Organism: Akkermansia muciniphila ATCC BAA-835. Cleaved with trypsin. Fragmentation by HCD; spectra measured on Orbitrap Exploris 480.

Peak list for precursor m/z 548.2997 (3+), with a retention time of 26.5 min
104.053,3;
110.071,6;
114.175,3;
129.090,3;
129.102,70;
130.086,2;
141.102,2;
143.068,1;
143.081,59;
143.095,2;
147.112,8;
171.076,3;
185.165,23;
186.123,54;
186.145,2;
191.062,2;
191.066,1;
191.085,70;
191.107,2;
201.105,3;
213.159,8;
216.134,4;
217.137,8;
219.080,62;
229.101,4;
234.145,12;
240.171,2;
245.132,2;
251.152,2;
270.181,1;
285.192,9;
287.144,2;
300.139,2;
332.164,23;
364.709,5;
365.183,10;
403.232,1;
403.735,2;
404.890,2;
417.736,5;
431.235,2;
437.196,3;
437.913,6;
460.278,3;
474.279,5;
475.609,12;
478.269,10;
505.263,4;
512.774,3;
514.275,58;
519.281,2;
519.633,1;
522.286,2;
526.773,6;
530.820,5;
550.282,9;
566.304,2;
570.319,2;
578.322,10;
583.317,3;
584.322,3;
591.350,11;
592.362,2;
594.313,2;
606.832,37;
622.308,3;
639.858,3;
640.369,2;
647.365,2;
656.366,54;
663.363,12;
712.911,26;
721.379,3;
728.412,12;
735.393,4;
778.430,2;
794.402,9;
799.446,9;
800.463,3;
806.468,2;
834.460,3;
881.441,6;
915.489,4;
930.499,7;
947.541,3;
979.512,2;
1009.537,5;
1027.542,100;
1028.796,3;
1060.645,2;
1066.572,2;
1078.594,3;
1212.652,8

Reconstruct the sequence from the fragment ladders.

The neutral mass of the precursor (m/z 548.2997, 3+) is 1641.877 Da.

y series, read from the C-terminus, starting from water plus a proton (19.018):
y1 147.112: +128.094 = K
y2 234.145: +87.033 = S
y3 365.183: +131.038 = M
y4 478.269: +113.086 = L/I
y5 591.350: +113.081 = L/I
y6 728.412: +137.062 = H
y7 799.446: +71.034 = A
y9 1027.542: +228.096 = maybe D + L/I, or E + V, or M + P, or N + N; order not shown
y11 1212.652: +185.110 = maybe G + K; order not shown
What is left from the last y ion to MH+: 430.23 = an open gap

b ladder (N-terminus first), start = proton (1.007):
b2 219.080: +218.073 = maybe A + M(+15.99), or M + S; order not shown
b3 332.164: +113.084 = L/I
b4 431.235: +99.071 = V

These steps get as far as {218.073}LV{185.110}{228.096}AHLLMSK, leaving the gaps open. Each L may be isoleucine.

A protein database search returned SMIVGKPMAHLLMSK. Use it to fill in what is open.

SM weighs 218.073, for the gap of 218.073.
GK weighs 185.116, for the gap of 185.110.
PM weighs 228.093, for the gap of 228.096.
Its calculated mass is 1641.877 Da, and the precursor gives 1641.877.

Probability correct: 99%
Matched peaks:
- immonium M, 104.053
- immonium H, 110.071
- y1-H2O, 129.102
- y1-NH3, 130.086
- y1, 147.112
- internal IV-CO, 185.165
- internal GK, 186.123
- a2, 191.085
- internal PM-CO, 201.105
- internal IV, 213.159
- y2-H2O, 216.134
- internal MI-CO, 217.137
- b2, 219.080
- internal PM, 229.101
- y2, 234.145
- internal MI, 245.132
- internal HL, 251.152
- internal IVG, 270.181
- internal VGK, 285.192
- internal PMA, 300.139
- b3, 332.164
- y6++, 364.709
- y3, 365.183
- b4, 431.235
- internal PMAH, 437.196
- y12+++, 437.913
- y13+++, 475.609
- y4, 478.269
- y9++, 514.275
- b10++, 526.773
- internal PMAHL, 550.282
- y10++, 578.322
- b11++, 583.317
- y5, 591.350
- y11++, 606.832
- b12++, 639.858
- y12-H2O++, 647.365
- y12++, 656.366
- internal PMAHLL, 663.363
- y13++, 712.911
- y6, 728.412
- y14++, 778.430
- y7, 799.446
- y9-H2O, 1009.537
- y9, 1027.542
- y11, 1212.652